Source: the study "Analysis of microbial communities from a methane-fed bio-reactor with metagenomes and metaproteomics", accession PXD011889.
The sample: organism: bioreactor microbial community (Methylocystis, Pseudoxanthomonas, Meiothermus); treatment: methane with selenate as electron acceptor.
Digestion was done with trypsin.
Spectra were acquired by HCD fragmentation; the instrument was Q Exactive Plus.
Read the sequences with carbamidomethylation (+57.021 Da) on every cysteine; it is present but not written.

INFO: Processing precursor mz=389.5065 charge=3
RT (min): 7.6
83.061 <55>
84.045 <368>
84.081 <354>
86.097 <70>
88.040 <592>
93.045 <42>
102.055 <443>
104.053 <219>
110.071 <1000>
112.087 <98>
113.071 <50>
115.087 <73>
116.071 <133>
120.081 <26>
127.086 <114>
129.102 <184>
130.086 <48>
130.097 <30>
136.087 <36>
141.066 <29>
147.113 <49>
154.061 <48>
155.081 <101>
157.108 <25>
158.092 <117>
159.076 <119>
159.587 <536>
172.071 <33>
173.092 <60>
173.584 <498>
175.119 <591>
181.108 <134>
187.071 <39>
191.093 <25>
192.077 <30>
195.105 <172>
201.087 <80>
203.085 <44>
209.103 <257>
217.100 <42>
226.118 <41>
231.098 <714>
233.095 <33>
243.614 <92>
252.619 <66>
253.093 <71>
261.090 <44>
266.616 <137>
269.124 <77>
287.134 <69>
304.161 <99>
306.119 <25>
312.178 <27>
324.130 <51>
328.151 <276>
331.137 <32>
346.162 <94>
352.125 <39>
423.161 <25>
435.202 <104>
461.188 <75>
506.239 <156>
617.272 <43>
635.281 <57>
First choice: HAHDAEAMER (prob. 0.99)
Formula: C46H71N17O17S; Precursor mass error: +3.6 ppm; Matched intensity: 72%; Bonds covered: 8 of 9; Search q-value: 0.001
Explained peaks:
m/z 84.045: Imm-E-H2O
m/z 88.040: Imm-D
m/z 102.055: Imm-E
m/z 104.053: Imm-M
m/z 110.071: Imm-H
m/z 112.087: Imm-R-NH3
m/z 157.108: y1-H2O
m/z 158.092: y1-NH3
m/z 159.076: int. DA-CO
m/z 173.092: int. AE-CO
m/z 173.584: b3++
m/z 175.119: y1
m/z 181.108: a2
m/z 187.071: int. DA
m/z 191.093: b2-H2O
m/z 201.087: int. AE
m/z 203.085: int. AM
m/z 209.103: b2
m/z 231.098: b4++
m/z 233.095: int. ME-CO
m/z 253.093: int. HD
m/z 261.090: int. ME
m/z 266.616: b5++
m/z 287.134: y2-NH3
m/z 304.161: y2
m/z 324.130: int. AHD
m/z 328.151: b3-H2O
m/z 331.137: b6++
m/z 346.162: b3
m/z 435.202: y3
m/z 461.188: b4
m/z 506.239: y4
m/z 617.272: y5-H2O
m/z 635.281: y5